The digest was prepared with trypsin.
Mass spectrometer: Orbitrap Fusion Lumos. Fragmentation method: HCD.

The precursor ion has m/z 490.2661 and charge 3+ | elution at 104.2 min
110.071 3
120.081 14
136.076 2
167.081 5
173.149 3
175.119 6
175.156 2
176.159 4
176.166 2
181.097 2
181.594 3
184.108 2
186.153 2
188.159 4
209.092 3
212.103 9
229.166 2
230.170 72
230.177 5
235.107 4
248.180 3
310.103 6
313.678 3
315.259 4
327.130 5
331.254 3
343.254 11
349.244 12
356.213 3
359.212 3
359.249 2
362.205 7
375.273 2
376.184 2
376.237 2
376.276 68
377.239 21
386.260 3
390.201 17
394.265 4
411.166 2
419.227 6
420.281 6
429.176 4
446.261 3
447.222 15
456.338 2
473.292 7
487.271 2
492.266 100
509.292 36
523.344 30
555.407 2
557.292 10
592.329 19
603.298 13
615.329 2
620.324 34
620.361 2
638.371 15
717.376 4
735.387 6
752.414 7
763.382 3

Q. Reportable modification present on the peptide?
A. Yes, report a TMT 6/10/11-plex tag on the N-terminus and a TMT 6/10/11-plex tag on K8.

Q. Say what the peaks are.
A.
- y1, 376.276
- y2, 523.344
- y3, 638.371
- y4, 752.414
- b1, 377.239
- b2, 492.266
- b3, 620.324
- b4, 717.376
- y1-NH3, 359.249
- y3-H2O, 620.361
- y4-NH3, 735.387
- b3-NH3, 603.298
- a1, 349.244
- a3, 592.329
- int PN-CO, 184.108
- int PN, 212.103
- int PND, 327.130
- Imm-F, 120.081
- cleaved tag, 230.170

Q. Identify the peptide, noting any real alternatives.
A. [TMT6plex]-FDQPNDFK[TMT6plex] (0.99)